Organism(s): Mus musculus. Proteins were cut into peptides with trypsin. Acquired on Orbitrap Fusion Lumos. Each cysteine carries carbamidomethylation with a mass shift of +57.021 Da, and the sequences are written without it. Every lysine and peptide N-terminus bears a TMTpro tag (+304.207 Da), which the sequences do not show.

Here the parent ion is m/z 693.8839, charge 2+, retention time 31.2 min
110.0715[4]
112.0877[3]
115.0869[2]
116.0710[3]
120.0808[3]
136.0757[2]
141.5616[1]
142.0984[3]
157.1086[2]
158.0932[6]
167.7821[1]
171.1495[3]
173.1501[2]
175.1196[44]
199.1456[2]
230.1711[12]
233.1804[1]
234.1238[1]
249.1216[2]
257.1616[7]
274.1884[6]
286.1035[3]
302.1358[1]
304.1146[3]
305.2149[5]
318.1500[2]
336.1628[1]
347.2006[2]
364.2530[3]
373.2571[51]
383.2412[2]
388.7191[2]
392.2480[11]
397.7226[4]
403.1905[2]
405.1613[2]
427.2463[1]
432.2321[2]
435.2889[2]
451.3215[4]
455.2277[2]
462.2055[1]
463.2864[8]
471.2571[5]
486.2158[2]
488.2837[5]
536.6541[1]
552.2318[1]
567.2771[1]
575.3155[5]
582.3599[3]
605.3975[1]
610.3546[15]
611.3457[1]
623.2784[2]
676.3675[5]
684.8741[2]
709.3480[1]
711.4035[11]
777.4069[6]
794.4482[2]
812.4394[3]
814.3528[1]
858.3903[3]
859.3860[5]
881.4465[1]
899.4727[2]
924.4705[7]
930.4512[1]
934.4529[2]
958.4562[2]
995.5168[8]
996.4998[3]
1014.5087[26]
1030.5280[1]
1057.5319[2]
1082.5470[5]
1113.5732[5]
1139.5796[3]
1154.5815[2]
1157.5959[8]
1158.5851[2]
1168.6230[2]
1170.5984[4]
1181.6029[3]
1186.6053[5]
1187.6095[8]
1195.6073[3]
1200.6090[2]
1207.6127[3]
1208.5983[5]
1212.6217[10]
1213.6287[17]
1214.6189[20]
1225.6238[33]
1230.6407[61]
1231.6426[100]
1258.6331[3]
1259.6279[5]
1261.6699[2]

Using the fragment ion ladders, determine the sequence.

Neutral mass 1385.753 Da (precursor m/z 693.8839, 2+).

The y series is read from the C-terminus and starts from water plus a proton (19.018):
y1 175.1196: +156.1018 = R
y2 274.1884: +99.0688 = V
y3 373.2571: +99.0687 = V
y4 488.2837: +115.0266 = D
y5 575.3155: +87.0318 = S
y6 676.3675: +101.0520 = T
y7 777.4069: +101.0394 = T
y8 924.4705: +147.0636 = F
y9 995.5168: +71.0463 = A
Last y -> MH+ (whole peptide): 391.24 = S with the terminal +304.21

From the N-terminus, the b series, with one proton (1.007) as its origin:
b1 392.2480: +391.2407 = S with the terminal +304.21
b2 463.2864: +71.0384 = A
b3 610.3546: +147.0682 = F
b4 711.4035: +101.0489 = T
b5 812.4394: +101.0359 = T
b6 899.4727: +87.0333 = S
b7 1014.5087: +115.0360 = D
b8 1113.5732: +99.0645 = V
Last b -> MH+ - H2O (whole peptide): 255.18 = a gap, perhaps R + V

The match is SAFTTSDVVR (calculated mass 1385.748 Da).

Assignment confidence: 99%
Labelled peaks:
imm. R-NH3: 112.0877
imm. F: 120.0808
y1-H2O: 157.1086
y1-NH3: 158.0932
y1: 175.1196
y2-NH3: 257.1616
y2: 274.1884
int. TSD-H2O: 286.1035
int. SDV: 302.1358
int. TSD: 304.1146
whole tag: 305.2149
a1: 364.2530
y3: 373.2571
b1: 392.2480
int. TTSD: 405.1613
a2: 435.2889
b2: 463.2864
y4-NH3: 471.2571
y4: 488.2837
y5: 575.3155
a3: 582.3599
b3: 610.3546
y6: 676.3675
prec-H2O 2+: 684.8741
b4: 711.4035
y7: 777.4069
b5-H2O: 794.4482
b5: 812.4394
b6: 899.4727
y8: 924.4705
y9: 995.5168
b7-H2O: 996.4998
b7: 1014.5087
b8: 1113.5732